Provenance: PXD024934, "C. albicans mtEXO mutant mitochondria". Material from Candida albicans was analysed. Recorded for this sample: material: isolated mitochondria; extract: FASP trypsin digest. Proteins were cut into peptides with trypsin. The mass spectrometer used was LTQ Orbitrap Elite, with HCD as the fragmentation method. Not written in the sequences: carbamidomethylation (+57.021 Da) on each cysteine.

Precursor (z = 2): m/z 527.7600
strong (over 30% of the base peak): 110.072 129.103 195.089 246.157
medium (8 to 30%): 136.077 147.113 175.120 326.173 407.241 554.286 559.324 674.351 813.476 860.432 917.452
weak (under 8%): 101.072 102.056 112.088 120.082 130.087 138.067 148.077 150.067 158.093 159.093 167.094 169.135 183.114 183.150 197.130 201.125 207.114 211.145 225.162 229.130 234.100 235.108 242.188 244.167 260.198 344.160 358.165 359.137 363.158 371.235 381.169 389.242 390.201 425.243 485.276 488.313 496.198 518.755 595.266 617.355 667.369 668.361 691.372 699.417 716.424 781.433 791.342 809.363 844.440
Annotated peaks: y1 +R = 175.120, y2 +A = 246.157, y5 +VVD = 559.324, y6 +D = 674.351, y7 +W = 860.432, y8 +G = 917.452, b2 +HG = 195.089, b3 +W = 381.169, b4 +D = 496.198, b5 +V = 595.266, b7 +VD = 809.363, y1-NH3 = 158.093, y2-NH3 = 229.130, y3-NH3 = 344.160, b3-H2O = 363.158, a2 = 167.094, parent-H2O++ = 518.755, internal-GWD = 359.137, H immonium = 110.072, R-NH3 immonium = 112.088, W immonium = 159.093
Interpretation: HGWDVVDAR (prob. 0.99)
PTMs: none
Formula: C46H67N15O14
Precursor error: +5.9 ppm
Intensity explained: 50%
Backbone bonds with an ion: 7 of 8
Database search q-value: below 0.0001
From protein: Elongation factor 2 (EFT2, Q5A0M4)
Taxon: Candida albicans
Neutral mass: 1053.505 Da
Residues whose order the peaks leave open: V6-D7